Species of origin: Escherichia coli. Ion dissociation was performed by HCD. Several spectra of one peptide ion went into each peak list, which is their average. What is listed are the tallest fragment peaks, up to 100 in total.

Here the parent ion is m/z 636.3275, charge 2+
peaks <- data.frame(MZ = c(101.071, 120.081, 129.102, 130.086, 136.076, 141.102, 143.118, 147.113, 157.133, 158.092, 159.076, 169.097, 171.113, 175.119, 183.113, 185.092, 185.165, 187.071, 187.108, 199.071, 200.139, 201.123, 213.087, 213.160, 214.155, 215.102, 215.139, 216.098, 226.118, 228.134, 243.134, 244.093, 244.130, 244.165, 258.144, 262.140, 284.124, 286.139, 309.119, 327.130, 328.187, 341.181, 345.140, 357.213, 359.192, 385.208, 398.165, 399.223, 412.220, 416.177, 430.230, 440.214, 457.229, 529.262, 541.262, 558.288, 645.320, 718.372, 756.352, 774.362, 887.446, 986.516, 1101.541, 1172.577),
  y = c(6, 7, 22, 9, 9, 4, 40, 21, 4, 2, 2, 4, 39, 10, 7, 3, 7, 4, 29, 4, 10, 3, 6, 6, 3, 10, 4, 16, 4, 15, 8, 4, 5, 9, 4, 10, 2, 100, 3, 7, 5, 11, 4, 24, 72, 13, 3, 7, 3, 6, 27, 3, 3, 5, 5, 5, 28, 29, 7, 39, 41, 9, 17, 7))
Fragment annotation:
- 147.113: y1
- 262.140: y2
- 359.192: y3
- 430.230: y4
- 558.288: y5
- 645.320: y6
- 774.362: y7
- 887.446: y8
- 986.516: y9
- 1101.541: y10
- 1172.577: y11
- 171.113: b2
- 286.139: b3
- 385.208: b4
- 129.102: y1-H2O
- 130.086: y1-NH3
- 244.130: y2-H2O
- 341.181: y3-H2O
- 412.220: y4-H2O
- 541.262: y5-NH3
- 756.352: y7-H2O
- 143.118: a2
- 258.144: a3
- 357.213: a4
- 141.102: internal AP-CO
- 159.076: internal AD-CO
- 169.097: internal AP
- 185.092: internal PD-CO
- 185.165: internal VI-CO
- 187.071: internal AD
- 187.108: internal DV-CO
- 213.087: internal PD
- 213.160: internal VI
- 215.102: internal DV
- 215.139: internal IE-CO
- 216.098: internal SQ
- 243.134: internal IE
- 284.124: internal APD
- 327.130: internal ESQ-H2O
- 328.187: internal DVI
- 345.140: internal ESQ
- 399.223: internal ADVI
- 416.177: internal ESQA
- 457.229: internal DVIE
- 101.071: Imm-Q
Shortlist: {"VADVIESQAPDK": "99%"}
Matched intensity: 84%
Backbone bonds with an ion: 11 of 11
From protein: Flagellar basal-body rod protein FlgC (flgC, P0ABX2)
Protein positions: 64-75
Protein's organism: Escherichia coli
Order not shown by the fragments: none